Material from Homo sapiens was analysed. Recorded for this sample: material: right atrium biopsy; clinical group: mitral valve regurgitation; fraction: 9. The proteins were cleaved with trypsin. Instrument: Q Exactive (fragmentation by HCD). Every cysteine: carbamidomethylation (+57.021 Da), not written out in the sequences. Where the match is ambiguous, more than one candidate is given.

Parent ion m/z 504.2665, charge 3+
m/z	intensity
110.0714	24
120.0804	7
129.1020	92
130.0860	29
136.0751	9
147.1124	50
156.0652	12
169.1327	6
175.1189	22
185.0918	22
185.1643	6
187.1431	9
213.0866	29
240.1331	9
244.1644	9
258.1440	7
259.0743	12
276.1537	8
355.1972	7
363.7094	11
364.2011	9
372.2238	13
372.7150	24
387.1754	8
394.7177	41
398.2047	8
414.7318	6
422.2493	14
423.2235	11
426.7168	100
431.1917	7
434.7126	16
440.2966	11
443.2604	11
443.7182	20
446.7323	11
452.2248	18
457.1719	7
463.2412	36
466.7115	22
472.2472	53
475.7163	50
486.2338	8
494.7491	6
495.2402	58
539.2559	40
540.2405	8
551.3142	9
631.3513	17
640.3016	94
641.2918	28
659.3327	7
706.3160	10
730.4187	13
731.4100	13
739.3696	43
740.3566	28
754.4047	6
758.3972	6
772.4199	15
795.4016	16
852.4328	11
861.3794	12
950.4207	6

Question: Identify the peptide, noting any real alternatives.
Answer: KGEKN(deam)TIVTSYNR (0.95)

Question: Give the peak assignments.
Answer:
- 136.0751: Imm-Y
- 175.1189: y1
- 443.2604: b4
- 452.2248: y3
- 539.2559: y4
- 640.3016: y5
- 659.3327: b6
- 739.3696: y6
- 754.4047: b7-18
- 772.4199: b7

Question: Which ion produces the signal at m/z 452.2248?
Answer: Ion y3 is the peak at m/z 452.2248: the last 3 residues (YNR), charge 1+.

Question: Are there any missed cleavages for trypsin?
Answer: The enzyme failed to cut after K1 and K4, giving a count of 2.